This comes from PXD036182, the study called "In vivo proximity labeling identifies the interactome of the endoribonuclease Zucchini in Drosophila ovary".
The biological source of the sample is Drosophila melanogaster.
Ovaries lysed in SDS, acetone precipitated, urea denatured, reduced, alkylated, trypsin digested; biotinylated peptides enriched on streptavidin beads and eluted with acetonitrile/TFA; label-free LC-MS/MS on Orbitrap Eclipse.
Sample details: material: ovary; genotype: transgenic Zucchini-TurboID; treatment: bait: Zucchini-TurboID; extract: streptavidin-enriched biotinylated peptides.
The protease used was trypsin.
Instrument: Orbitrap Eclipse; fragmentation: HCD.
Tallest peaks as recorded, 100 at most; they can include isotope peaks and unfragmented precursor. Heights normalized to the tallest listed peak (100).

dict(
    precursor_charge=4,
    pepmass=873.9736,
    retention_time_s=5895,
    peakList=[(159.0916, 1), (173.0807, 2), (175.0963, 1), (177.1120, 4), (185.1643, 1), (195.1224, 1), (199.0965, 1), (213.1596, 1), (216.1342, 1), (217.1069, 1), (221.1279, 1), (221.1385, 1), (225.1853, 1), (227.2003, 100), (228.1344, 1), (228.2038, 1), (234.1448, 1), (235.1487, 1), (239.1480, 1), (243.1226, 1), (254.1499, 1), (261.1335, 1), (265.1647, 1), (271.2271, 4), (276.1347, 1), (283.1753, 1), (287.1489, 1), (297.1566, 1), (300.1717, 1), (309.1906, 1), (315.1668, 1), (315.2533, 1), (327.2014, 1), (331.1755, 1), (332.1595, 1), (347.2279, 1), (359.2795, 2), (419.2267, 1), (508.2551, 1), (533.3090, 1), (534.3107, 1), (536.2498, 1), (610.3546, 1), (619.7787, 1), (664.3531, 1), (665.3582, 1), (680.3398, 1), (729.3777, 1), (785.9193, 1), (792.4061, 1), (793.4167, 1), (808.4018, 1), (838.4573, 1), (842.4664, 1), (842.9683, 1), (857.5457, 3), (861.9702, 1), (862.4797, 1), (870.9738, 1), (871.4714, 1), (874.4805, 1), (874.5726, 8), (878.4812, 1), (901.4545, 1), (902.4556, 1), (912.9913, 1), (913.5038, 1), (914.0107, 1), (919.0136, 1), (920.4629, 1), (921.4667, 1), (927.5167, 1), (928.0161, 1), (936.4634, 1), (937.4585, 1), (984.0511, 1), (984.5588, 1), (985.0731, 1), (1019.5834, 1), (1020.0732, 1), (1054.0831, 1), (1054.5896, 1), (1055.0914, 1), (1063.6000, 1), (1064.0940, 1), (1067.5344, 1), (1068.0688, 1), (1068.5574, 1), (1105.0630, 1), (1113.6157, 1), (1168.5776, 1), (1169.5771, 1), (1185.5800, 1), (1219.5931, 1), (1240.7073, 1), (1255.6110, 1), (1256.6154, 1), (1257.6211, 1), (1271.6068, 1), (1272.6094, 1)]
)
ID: IVAPPERKYSVWIGGSILASLSTFQQMWISK
Certainty: uncertain
Measured neutral mass: 3491.865 Da
Peaks accounted for: y2 = 234.1448, y10 = 1255.6110, b9 = 1054.5896, y4 = 533.3090, b17²⁺ = 927.5167, y3 = 347.2279, b17²⁺ isotope = 928.0161, W immonium = 159.0916, y8 = 1067.5344, b2 = 213.1596, y7 = 920.4629, y10 isotope = 1256.6154, b16²⁺ isotope = 871.4714, b18²⁺ isotope = 984.5588, a2 = 185.1643, y7 isotope = 921.4667, b18²⁺ = 984.0511, y6 = 792.4061, b20-H2O²⁺ = 1054.0831, y9 = 1168.5776, y9 isotope = 1169.5771, b16²⁺ = 870.9738, y4 isotope = 534.3107, b16-H2O²⁺ = 861.9702, y10 2nd isotope = 1257.6211, b19²⁺ = 1019.5834, y5 = 664.3531, b11 = 1240.7073, y6 isotope = 793.4167, y2-H2O = 216.1342, y5 isotope = 665.3582, b16-H2O²⁺ isotope = 862.4797, y2 isotope = 235.1487